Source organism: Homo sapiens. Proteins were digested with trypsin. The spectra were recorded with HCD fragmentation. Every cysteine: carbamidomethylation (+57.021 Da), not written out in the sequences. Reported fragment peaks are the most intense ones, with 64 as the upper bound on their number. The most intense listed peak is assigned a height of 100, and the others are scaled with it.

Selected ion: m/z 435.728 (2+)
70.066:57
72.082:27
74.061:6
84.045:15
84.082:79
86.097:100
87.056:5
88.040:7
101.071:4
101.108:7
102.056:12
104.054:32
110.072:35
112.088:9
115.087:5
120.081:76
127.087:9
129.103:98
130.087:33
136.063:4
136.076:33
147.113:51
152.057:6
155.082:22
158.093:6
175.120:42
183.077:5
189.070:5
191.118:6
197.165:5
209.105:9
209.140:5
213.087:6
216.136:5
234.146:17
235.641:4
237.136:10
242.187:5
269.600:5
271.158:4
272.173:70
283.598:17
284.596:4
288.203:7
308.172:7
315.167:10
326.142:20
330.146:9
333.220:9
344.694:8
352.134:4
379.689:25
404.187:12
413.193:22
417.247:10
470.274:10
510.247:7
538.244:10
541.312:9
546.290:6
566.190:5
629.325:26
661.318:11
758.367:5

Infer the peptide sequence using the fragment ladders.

With m/z 435.728 and charge 2+, the precursor has a neutral mass of 869.441 Da.

Beginning at water plus a proton (19.018), read the y ions from the C-terminus:
y1 147.113: +128.095 = K
y2 234.146: +87.033 = S
y4 470.274: +236.128 = a gap, perhaps H + V
y5 541.312: +71.038 = A
From the end of the y ladder to the whole peptide (MH+): 329.14 = an unassigned stretch

The b series is read from the N-terminus and starts from a proton (1.007):
b? 183.077: +182.070 = an unassigned stretch
b? 330.146: +147.069 = F
b? 538.244: +208.098 = a gap, perhaps A + H
Beyond the last b ion, up to the whole peptide (MH+, less water): 314.19 = a gap, perhaps K + W

From b 538.244, y 470.274 and the neutral mass: 137.06 = H
From b 538.244, y 234.146 and the neutral mass: 99.07 = V

Result: [gap 182.070]FAHVSK, incomplete where a mass is shown.

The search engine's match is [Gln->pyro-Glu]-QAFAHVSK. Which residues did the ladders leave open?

[Gln->pyro-Glu]-QA weighs 182.069, for the gap of 182.070.
The peptide's calculated mass is 869.440 Da.

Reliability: 0.99
Fragment annotation:
y1-H2O: 129.103
K-NH3 immonium: 84.082
F immonium: 120.081
y1: 147.113
H immonium: 110.072
y1-NH3: 130.087
V immonium: 72.082
a2: 155.082
y2: 234.146
a1: 84.045
y4: 470.274
b5: 538.244
y5: 541.312
b3: 330.146
y6++: 344.694
K immonium: 101.108
internal AHV: 308.172
a5: 510.247
b2: 183.077
y2-H2O: 216.136
y5++: 271.158
y4++: 235.641
Q immonium: 101.071